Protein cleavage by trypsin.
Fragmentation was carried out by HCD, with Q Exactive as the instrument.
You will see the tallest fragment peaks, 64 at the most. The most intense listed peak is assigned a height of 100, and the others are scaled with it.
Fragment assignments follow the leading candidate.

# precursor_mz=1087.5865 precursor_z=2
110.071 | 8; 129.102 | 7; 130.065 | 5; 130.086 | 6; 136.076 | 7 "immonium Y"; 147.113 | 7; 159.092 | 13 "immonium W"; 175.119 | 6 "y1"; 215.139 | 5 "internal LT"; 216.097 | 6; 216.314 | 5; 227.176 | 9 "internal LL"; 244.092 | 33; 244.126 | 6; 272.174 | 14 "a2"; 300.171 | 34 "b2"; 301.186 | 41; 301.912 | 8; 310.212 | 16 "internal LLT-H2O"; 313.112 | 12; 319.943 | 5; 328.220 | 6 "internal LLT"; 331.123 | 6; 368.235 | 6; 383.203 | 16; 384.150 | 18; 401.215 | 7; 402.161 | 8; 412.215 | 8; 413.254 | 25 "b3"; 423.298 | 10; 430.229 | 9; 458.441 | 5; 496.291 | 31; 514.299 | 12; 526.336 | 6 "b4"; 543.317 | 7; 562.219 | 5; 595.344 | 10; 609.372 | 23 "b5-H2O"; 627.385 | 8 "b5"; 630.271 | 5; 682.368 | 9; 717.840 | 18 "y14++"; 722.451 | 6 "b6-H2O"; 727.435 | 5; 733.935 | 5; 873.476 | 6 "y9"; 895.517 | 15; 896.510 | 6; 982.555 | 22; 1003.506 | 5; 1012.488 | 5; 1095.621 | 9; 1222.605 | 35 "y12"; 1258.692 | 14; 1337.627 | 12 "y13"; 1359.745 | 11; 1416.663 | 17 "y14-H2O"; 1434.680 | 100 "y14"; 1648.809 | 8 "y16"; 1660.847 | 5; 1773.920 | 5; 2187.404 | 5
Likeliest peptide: WLLLTIPN[Deamidated]GYEAGEIVASAR, probability 0.85; or other, probability 0.15
Modified residues: deamidation on N8 | Bonds covered: 9 of 19